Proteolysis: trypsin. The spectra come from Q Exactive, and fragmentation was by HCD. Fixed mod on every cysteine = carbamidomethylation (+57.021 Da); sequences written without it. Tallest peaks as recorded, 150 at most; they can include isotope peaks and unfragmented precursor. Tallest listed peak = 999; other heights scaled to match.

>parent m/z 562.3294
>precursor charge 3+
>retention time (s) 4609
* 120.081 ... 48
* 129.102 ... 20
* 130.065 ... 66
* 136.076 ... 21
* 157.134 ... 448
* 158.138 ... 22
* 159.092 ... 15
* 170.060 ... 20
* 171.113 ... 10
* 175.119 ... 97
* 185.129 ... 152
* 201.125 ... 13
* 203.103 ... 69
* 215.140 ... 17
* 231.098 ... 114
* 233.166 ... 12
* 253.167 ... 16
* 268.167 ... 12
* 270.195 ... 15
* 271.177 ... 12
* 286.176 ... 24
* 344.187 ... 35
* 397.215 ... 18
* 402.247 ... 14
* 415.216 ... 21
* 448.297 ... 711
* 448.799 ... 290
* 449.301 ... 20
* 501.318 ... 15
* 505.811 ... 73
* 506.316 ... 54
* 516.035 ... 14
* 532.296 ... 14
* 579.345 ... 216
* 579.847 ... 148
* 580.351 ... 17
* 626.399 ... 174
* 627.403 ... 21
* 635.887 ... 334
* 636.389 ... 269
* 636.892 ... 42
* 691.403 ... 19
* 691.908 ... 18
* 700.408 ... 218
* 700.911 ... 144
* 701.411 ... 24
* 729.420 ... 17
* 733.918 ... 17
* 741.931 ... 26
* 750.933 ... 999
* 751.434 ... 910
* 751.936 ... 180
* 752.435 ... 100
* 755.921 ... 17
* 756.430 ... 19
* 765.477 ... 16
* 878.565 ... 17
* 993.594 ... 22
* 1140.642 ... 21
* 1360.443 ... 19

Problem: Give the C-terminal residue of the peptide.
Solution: Arginine, R.

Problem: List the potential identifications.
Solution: AITEIFDLRPGAIIR [0.99]

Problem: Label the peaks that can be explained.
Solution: 120.081 is immonium F, 157.134 is a2, 158.138 is a2 13C, 175.119 is y1, 185.129 is b2, 203.103 is internal-TE-CO, 215.140 is internal-IT, 231.098 is internal-TE, 268.167 is b3-H2O, 270.195 is y2-H2O, 271.177 is y2-NH3, 286.176 is b3, 415.216 is b4, 448.297 is y8++, 448.799 is y8++ 13C, 449.301 is y8++ 13C2, 505.811 is y9++, 506.316 is y9++ 13C, 579.345 is y10++, 579.847 is y10++ 13C, 580.351 is y10++ 13C2, 626.399 is y6, 627.403 is y6 13C, 635.887 is y11++, 636.389 is y11++ 13C, 636.892 is y11++ 13C2, 691.403 is y12-H2O++, 691.908 is y12-H2O++ 13C, 700.408 is y12++, 700.911 is y12++ 13C, 701.411 is y12++ 13C2, 741.931 is y13-H2O++, 750.933 is y13++, 751.434 is y13++ 13C, 751.936 is y13++ 13C2, 752.435 is y13++ 13C3, 765.477 is y7-NH3, 878.565 is y8-NH3, 993.594 is y9-NH3